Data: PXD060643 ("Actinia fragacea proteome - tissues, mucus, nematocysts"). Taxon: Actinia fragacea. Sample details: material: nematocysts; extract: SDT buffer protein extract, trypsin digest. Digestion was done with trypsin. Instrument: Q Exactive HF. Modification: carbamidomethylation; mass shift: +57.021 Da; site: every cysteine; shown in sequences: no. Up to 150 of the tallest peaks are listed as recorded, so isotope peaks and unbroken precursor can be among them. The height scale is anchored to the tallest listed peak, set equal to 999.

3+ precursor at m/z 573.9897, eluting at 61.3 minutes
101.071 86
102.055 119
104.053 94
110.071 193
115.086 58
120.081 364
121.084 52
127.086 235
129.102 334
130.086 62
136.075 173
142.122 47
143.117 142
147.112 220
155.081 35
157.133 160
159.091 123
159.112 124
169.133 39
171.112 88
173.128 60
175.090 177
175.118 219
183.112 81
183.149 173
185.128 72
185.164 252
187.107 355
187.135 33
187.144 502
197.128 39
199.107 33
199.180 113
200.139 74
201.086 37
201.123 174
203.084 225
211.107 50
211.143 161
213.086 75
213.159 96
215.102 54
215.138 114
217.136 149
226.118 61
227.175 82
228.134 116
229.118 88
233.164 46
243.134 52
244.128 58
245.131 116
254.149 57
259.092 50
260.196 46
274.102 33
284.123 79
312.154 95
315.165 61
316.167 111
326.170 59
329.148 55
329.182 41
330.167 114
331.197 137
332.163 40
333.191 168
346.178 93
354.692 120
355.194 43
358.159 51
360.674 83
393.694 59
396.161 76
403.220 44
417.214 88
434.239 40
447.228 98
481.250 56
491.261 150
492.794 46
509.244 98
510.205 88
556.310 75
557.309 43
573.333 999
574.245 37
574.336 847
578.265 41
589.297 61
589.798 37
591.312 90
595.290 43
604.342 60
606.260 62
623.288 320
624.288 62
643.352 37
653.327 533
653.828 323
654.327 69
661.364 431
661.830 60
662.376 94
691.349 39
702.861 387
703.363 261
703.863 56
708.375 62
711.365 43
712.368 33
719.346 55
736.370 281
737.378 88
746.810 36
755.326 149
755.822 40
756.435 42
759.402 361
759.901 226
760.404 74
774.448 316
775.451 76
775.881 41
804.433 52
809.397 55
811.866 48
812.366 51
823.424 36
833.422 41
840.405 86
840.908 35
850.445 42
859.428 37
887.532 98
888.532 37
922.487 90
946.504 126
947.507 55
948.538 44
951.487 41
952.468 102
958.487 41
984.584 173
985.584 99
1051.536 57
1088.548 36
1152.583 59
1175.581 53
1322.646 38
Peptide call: LNSGHNIPLLGLGTWK, 99%
Formula: C79H126N22O21
Mass error: +0.3 ppm
Intensity explained: 26%
Bonds covered: 13 of 15
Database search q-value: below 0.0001
Source protein: alcohol dehydrogenase (NADP(+)) (LOC116290956, A0A6P8HG52)
Order not shown by the fragments: L1-N2, G4-H5
Peak annotations:
110.071	H immonium
129.102	y1-H2O
130.086	y1-NH3
147.112	y1
159.091	W immonium
200.139	a2
211.107	b2-NH3
228.134	b2
315.165	b3
316.167	y2-NH3
329.182	internal GLGT
333.191	y2
396.161	internal NSGH
417.214	b8²⁺
434.239	y3
481.250	a5
491.261	y4
492.794	y9²⁺
509.244	b5
595.290	a6
604.342	y5
606.260	b6-NH3
623.288	b6
624.288	b6 M+1
643.352	y6-H2O
661.364	y6
708.375	a7
719.346	b7-NH3
736.370	b7
737.378	b7 M+1
756.435	y7-H2O
774.448	y7
775.451	y7 M+1
833.422	b8
887.532	y8
888.532	y8 M+1
946.504	b9
947.507	b9 M+1
984.584	y9
985.584	y9 M+1
Further peaks fit a co-eluting peptide: TIDVSVEEVFSHTMKPYPSK, charge 4, m/z 574.29; its peaks: b2 215.138, b3 330.167, y3 331.197, y5 591.312, y7 850.445, y8 951.487, y9 1088.548, y10 1175.581, y11 1322.646